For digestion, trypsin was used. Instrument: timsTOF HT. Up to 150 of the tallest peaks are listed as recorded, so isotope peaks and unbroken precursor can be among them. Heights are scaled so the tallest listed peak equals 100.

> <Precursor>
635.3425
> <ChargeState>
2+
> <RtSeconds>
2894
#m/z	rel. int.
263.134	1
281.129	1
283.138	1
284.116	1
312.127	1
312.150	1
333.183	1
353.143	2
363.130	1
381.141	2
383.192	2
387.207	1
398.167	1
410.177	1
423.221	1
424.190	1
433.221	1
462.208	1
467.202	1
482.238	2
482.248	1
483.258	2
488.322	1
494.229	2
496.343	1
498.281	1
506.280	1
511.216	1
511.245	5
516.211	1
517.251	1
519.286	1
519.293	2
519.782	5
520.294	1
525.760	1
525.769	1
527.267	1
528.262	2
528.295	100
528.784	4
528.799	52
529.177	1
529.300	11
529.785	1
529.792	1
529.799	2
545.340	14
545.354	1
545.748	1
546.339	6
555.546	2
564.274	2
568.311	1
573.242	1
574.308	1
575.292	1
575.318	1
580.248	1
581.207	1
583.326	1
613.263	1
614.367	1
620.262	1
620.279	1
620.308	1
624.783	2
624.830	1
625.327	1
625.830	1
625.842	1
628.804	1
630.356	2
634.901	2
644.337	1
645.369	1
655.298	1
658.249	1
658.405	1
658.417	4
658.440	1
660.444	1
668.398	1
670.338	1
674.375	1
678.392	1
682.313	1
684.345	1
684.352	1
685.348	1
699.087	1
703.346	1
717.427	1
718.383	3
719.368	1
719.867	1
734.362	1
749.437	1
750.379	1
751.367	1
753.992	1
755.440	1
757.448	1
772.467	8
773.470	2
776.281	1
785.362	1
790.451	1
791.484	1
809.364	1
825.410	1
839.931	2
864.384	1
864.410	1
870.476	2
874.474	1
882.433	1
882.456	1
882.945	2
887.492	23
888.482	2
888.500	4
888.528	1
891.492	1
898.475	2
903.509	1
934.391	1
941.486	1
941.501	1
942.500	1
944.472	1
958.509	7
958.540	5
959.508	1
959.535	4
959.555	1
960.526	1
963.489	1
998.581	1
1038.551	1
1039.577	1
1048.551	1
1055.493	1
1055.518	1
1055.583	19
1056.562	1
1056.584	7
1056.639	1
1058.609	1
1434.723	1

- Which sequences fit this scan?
  DVPADNLGSILR - almost certain

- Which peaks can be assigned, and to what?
  383.192 = b4, 398.167 = internal-PADN, 488.322 = y4, 519.293 = y10-18^2, 519.782 = y10-17^2, 528.295 = y10^2, 528.799 = y10^2 isotope, 529.300 = y10^2 2nd isotope, 529.799 = y10^2 3rd isotope, 545.340 = y5, 546.339 = y5 isotope, 658.417 = y6, 755.440 = y7-17, 772.467 = y7, 773.470 = y7 isotope, 887.492 = y8, 888.500 = y8 isotope, 941.501 = y9-17, 942.500 = y9-17 isotope, 1038.551 = y10-17, 1055.583 = y10, 1056.584 = y10 isotope

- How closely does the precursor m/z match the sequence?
  By calculation the m/z is 635.3435, which means an error of -1.6 ppm.

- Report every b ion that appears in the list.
  b4.

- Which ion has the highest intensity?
  That peak, m/z 528.295, is y10^2: the last 10 residues (PADNLGSILR), charge 2+.